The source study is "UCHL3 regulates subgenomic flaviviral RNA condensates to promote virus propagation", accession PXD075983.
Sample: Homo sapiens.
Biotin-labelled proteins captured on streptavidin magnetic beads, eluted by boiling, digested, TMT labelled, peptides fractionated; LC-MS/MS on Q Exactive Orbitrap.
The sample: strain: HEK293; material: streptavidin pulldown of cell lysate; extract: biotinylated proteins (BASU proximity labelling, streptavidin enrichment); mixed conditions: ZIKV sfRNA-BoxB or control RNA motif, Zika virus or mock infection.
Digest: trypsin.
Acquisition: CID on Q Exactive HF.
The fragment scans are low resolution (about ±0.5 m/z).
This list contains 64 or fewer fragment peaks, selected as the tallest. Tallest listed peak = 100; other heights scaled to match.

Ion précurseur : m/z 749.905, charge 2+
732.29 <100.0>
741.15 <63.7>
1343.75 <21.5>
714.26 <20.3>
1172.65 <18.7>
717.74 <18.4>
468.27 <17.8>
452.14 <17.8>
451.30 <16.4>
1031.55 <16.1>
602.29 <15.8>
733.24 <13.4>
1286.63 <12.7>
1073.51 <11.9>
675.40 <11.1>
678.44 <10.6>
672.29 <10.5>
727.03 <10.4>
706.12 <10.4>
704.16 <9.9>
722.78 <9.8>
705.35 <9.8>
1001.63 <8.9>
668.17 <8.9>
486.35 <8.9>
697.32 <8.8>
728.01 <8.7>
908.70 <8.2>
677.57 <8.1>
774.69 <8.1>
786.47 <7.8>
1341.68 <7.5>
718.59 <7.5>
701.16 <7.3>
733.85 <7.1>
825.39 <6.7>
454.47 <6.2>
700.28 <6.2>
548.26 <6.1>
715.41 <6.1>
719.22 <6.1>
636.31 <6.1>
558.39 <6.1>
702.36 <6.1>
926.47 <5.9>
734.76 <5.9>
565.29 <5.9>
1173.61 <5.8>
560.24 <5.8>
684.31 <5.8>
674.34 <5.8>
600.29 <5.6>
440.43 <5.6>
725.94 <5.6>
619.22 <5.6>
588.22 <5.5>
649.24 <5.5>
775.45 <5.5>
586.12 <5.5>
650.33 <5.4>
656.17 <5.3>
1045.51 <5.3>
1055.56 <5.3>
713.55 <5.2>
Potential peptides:
#1 (tmtpro)-YPLFTFVNGH | 99%
Matched intensity: 30%; Cleavages seen: 9 of 9; Protein match: Cysteine protease ATG4C (ATG4C, Q96DT6); Organism: Homo sapiens; Measured neutral mass: 1497.795 Da; Residues whose order the peaks leave open: none
Ions assigned:
732.29 <100.0> ?
741.15 <63.7> precursor-H2O++
1343.75 <21.5> b9+
714.26 <20.3> ?
1172.65 <18.7> b7+
717.74 <18.4> ?
468.27 <17.8> b1+
452.14 <17.8> ?
451.30 <16.4> ?
1031.55 <16.1> y9+
602.29 <15.8> ?
733.24 <13.4> ?
1286.63 <12.7> b8+
1073.51 <11.9> b6+
675.40 <11.1> ?
678.44 <10.6> b3+
672.29 <10.5> ?
727.03 <10.4> ?
706.12 <10.4> ?
704.16 <9.9> ?
722.78 <9.8> ?
705.35 <9.8> ?
1001.63 <8.9> ?
668.17 <8.9> ?
486.35 <8.9> ?
697.32 <8.8> ?
728.01 <8.7> ?
908.70 <8.2> ?
677.57 <8.1> ?
774.69 <8.1> ?
786.47 <7.8> ?
1341.68 <7.5> ?
718.59 <7.5> ?
701.16 <7.3> ?
733.85 <7.1> ?
825.39 <6.7> b4+
454.47 <6.2> ?
700.28 <6.2> ?
548.26 <6.1> b2-NH3+
715.41 <6.1> ?
719.22 <6.1> ?
636.31 <6.1> ?
558.39 <6.1> ?
702.36 <6.1> ?
926.47 <5.9> b5+
734.76 <5.9> ?
565.29 <5.9> b2+
1173.61 <5.8> b7+ iso1
560.24 <5.8> ?
684.31 <5.8> ?
674.34 <5.8> y6+
600.29 <5.6> ?
440.43 <5.6> ?
725.94 <5.6> ?
619.22 <5.6> ?
588.22 <5.5> ?
649.24 <5.5> ?
775.45 <5.5> ?
586.12 <5.5> ?
650.33 <5.4> ?
656.17 <5.3> ?
1045.51 <5.3> ?
1055.56 <5.3> b6-H2O+
713.55 <5.2> ?